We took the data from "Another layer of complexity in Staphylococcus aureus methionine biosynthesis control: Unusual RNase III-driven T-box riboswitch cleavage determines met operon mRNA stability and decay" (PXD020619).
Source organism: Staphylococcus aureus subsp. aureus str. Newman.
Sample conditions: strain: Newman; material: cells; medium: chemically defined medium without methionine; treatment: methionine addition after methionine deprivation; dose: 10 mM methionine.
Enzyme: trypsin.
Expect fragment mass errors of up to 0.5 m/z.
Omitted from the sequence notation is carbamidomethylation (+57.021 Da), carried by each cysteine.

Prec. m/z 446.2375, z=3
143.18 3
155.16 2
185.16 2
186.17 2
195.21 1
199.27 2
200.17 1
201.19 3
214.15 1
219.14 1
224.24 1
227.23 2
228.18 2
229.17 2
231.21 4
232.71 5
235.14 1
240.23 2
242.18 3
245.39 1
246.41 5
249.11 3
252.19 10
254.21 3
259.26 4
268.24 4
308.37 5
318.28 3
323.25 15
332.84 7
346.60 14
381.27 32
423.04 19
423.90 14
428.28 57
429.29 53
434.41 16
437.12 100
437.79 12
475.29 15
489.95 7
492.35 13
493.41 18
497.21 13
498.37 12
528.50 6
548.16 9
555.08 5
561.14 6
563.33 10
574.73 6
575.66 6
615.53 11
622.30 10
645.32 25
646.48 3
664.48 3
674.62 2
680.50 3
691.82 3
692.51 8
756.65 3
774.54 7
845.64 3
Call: QHLIAEFDEVK[Label:13C(6)15N(2)] (confident, 99%)
Modified residues: a heavy SILAC label on K11 | Source protein: Homoserine kinase (thrB, A6QGN2) | Stretches of unproven order: Q1-I4, F7-E9
Peak labels:
y1: 155.16
y2: 254.21
y5^2: 323.25
b6^2: 346.60
y7^2: 423.04
b4-NH3: 475.29
b4: 492.35
b5: 563.33
y5: 645.32
y5 isotope: 646.48
b6: 692.51
y6: 774.54
y7: 845.64